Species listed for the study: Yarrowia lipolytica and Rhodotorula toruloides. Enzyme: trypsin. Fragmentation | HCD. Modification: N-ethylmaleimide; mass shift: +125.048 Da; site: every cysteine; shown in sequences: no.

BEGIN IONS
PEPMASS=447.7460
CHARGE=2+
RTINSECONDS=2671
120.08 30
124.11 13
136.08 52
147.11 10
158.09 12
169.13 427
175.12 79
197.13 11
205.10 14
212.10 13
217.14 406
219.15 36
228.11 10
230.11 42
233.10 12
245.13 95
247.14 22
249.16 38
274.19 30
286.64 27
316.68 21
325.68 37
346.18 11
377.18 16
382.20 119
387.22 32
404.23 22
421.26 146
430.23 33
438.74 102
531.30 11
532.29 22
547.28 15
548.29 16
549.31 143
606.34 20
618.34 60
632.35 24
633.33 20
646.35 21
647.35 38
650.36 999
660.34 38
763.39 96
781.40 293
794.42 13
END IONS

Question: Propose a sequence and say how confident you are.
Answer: LMTQFVR
Assignment confidence: very high

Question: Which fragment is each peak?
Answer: 650.36 y5, 217.14 a2, 781.40 y6, 421.26 y3, 549.31 y4, 382.20 y6-H2O^2, 438.74 parent-H2O^2, 763.39 y6-H2O, 245.13 b2, 175.12 y1, 230.11 internal-TQ, 325.68 y5^2, 219.15 internal-FV-CO, 274.19 y2, 120.08 imm(F), 632.35 y5-H2O, 532.29 y4-NH3, 247.14 internal-FV, 404.23 y3-NH3, 316.68 y5-H2O^2, 633.33 y5-NH3, 377.18 internal-TQF, 205.10 internal-MT-CO, 212.10 internal-TQ-H2O, 233.10 internal-MT, 158.09 y1-NH3, 531.30 y4-H2O, 346.18 b3

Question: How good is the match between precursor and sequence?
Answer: Calculated m/z: 447.7469; error: -2.1 ppm.